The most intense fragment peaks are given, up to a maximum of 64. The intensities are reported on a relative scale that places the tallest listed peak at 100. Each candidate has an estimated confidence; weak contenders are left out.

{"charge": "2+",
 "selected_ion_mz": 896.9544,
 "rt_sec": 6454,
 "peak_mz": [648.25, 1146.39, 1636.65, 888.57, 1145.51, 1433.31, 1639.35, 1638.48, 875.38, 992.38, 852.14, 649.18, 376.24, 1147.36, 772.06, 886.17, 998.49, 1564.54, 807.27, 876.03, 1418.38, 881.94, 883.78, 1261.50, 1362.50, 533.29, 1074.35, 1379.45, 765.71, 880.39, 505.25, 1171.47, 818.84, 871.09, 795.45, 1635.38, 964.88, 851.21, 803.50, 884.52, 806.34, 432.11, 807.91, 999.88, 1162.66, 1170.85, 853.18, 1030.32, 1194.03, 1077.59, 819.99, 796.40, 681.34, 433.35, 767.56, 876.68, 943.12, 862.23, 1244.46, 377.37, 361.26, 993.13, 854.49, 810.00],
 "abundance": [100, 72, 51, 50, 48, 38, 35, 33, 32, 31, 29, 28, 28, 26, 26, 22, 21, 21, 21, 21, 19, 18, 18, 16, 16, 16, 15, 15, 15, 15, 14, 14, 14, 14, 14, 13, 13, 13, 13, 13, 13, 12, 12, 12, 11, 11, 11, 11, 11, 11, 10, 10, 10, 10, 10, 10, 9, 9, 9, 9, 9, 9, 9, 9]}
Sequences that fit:
1. (+229.16)-MATDFFSC(+57.02)VEK(+229.16), probability 99%
Formula: C74[13C]8H127N15[15N]2O23S2 | Intensity explained: 26% | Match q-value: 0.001
Peak annotations: 648.25 (b4); 1145.51 (y7); 649.18 (b4 M+1); 376.24 (y1); 998.49 (y6); 533.29 (b3); 505.25 (y2 or a3); 1171.47 (b8-H2O); 795.45 (b5); 851.21 (y5); 432.11 (b2); 681.34 (y9++); 377.37 (y1 M+1); 361.26 (b1)

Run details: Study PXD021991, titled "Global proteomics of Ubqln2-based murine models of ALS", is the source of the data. The study's record names Homo sapiens and Mus musculus. Experimental condition: material: hippocampus; tmt channels: Ubqln2 knockout and wild type littermates mixed; method: TMT10-plex SPS-MS3, Orbitrap Fusion; fraction: 1. Enzyme used for proteolysis: trypsin. Fragmentation: CID. Fragments were measured at unit resolution, so match them within 0.5 m/z.